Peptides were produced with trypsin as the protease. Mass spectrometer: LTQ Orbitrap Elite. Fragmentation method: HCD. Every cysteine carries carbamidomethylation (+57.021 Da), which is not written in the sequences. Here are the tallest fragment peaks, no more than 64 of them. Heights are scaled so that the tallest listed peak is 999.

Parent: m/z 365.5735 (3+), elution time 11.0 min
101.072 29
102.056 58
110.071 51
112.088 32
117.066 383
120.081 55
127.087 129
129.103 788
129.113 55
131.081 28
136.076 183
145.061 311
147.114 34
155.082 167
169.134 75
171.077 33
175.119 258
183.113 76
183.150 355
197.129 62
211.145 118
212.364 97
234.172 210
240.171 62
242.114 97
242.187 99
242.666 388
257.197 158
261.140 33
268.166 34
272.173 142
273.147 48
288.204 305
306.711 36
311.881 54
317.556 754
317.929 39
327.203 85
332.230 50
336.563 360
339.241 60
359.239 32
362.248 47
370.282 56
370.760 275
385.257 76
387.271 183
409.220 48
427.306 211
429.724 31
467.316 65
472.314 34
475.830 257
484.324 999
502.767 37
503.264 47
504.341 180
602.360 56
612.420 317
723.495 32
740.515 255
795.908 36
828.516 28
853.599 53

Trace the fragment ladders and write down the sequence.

With a charge of 3+, the precursor at m/z 365.5735 amounts to 1093.699 Da as a neutral molecule.

y series, C-terminal residue first, counted from water plus a proton (19.018):
y1 175.119: +156.101 = R
y2 288.204: +113.085 = L/I
y3 387.271: +99.067 = V
y4 484.324: +97.053 = P
y5 612.420: +128.096 = K
y6 740.515: +128.095 = K
y7 853.599: +113.084 = L/I
Between the last y ion and the whole peptide (MH+): 241.11 = residues not identified by this step

b ions in order from the N-terminus, measured from a proton (1.007):
b2 145.061: +144.054 = maybe G + S; order not shown
b3 242.114: +97.053 = P

The steps fix (144.054 Da)PLKKPVLR, where a mass stands for residues that they leave open. Mass does not tell L from I, so L stands for either.

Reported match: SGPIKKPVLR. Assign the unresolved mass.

- SG: calculated 144.053, observed 144.054
Calculated mass 1093.697 Da; observed 1093.699 Da.

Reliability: confident, 99%
Peak labels:
ion	m/z
y1	175.12
y2	288.20
y3	387.27
y4	484.32
y4++	242.67
y5	612.42
y5++	306.71
y6	740.52
y6++	370.76
y7	853.60
y7++	427.31
y8++	475.83
y8+++	317.56
y9++	504.34
y9+++	336.56
b2	145.06
b3	242.11
y6-NH3	723.50
y6-NH3++	362.25
y8-NH3++	467.32
a2	117.07
internal-GP-CO	127.09
internal-GP	155.08
internal-PV-CO	169.13
internal-PI-CO	183.15
internal-PV	197.13
internal-PI	211.15
internal-IK	242.19
internal-KK	257.20
internal-GPI	268.17
internal-PIK	339.24
internal-IKK	370.28
immonium R-NH3	112.09
immonium R	129.11